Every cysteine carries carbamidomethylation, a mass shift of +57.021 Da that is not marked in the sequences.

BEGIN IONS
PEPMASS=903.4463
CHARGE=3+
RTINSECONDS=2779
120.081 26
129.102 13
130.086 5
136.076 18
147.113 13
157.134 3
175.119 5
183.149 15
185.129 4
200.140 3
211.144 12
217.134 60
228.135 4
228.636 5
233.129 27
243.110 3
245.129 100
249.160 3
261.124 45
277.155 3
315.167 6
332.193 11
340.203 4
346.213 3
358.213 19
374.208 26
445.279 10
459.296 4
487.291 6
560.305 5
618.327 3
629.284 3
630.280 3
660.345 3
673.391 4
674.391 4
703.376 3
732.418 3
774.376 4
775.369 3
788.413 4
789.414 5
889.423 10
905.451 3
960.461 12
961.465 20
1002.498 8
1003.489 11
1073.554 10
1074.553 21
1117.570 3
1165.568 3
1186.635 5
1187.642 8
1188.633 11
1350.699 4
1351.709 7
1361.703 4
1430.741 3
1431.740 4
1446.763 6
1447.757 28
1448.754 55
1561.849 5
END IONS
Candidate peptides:
1) IAEGSIQGTTETINQYLGEAYFFR - possible
Assignments: {"imm. F": 120.08, "imm. Y": 136.08, "y7": 889.42, "y8": 1002.50, "y1": 175.12, "b2": 185.13, "y9": 1165.57, "a2": 157.13}
Probably mixed in: FPIPYILGDDLDLNAK, charge 2, m/z 902.48; its peaks: y1 147.11, b2 245.13, y3 332.19, b3 358.21, y4 445.28, y5 560.31, b5 618.33, y6 673.39, y7 788.41, y9 960.46, y10 1073.55, y11 1186.64

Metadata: Digested with trypsin. MS instrument: Q Exactive HF | fragmentation: HCD.